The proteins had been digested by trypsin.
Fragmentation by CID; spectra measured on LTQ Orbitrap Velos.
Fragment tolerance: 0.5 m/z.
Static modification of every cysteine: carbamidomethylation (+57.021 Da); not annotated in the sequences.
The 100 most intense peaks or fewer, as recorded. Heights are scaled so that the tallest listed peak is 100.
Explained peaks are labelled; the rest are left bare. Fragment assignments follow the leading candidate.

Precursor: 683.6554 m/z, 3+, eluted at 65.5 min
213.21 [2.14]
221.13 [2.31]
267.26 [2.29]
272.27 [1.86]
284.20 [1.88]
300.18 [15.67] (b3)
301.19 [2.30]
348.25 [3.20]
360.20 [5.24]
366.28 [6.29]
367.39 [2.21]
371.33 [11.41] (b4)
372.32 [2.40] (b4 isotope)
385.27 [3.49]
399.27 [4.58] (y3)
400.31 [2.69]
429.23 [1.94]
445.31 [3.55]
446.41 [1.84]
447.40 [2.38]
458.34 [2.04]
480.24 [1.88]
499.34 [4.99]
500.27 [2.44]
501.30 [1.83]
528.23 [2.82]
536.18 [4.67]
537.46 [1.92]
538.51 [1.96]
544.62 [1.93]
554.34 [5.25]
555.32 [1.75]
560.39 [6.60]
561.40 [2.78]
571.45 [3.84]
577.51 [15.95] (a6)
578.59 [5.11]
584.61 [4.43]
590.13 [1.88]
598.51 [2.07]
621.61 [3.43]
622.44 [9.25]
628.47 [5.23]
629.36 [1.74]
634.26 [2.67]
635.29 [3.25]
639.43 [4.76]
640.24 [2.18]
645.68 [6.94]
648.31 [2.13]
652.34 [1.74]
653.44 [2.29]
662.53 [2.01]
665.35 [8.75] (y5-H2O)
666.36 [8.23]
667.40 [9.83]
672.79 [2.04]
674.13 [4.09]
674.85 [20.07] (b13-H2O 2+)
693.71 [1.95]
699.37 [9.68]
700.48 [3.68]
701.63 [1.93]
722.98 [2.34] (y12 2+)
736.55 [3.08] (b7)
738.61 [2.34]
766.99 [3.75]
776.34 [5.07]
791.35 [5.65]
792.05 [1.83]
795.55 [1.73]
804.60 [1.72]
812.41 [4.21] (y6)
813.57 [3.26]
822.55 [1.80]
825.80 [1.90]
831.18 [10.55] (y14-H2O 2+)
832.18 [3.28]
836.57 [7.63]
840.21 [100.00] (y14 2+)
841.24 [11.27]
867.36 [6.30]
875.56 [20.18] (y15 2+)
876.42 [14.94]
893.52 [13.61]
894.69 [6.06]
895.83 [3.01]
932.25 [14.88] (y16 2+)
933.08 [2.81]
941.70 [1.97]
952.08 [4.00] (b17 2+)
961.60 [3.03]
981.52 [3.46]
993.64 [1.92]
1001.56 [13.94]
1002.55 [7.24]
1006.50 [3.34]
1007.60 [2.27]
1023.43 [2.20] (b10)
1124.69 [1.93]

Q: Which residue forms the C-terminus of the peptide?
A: K, lysine.

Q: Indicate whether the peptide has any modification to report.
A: None to report.

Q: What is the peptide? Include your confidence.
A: DALAPHMSAETLEFHHDK
Posterior probability: 99%

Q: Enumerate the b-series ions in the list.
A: b3, b4, b7, b10 and b17.

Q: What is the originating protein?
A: Superoxide dismutase (sodB, Q1D2Y6), residues 13 to 30.

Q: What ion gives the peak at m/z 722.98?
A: The peak at m/z 722.98 is assigned to y12 2+, which represents the last 12 residues (MSAETLEFHHDK), charge 2+.